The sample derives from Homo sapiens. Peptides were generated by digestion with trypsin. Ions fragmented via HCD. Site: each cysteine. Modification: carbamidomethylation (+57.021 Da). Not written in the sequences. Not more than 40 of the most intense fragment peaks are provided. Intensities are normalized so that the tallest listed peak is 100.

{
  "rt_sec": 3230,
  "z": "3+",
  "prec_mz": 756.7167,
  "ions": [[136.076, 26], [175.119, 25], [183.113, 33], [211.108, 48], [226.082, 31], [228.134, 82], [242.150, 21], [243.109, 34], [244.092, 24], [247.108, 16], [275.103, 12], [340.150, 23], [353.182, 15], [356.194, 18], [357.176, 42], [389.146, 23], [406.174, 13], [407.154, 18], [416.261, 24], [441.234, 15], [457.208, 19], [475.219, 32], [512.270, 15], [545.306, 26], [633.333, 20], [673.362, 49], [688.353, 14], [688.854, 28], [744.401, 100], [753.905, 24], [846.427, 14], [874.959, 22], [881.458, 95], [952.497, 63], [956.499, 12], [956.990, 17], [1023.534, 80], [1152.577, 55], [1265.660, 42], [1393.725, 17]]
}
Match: LNEYNQLQLQ(deam)AAHAQEQIR
Estimated probability: 0.99
Chemical formula: C97H154N30O33
Monoisotopic mass: 2267.1295 Da
Error: -0.5 ppm
Bond coverage: 15 of 18
From protein: Alpha-S1-casein (CSN1S1, P47710)
Protein's organism: Homo sapiens
Residues the ladder does not order: L1-N2, N5-Q6, Q17-I18
Peak labels:
744.401: y6
881.458: y7
228.134: b2
1023.534: y9
952.497: y8
1152.577: y10
673.362: y5
211.108: b2-17
1265.660: y11
357.176: b3
243.109: NQ internal
226.082: NE-18 internal
688.854: y12-17^2
136.076: imm Y
545.306: y4
175.119: y1
416.261: y3
244.092: NE internal
753.905: y13^2
340.150: b3-17
389.146: NEY-18 internal
874.959: y15^2
242.150: QL internal
633.333: y11^2
457.208: AQEQ internal
356.194: NQL internal
407.154: NEY internal
1393.725: y12
512.270: y9^2
441.234: y7^2
688.353: y12-18^2
406.174: YNQ internal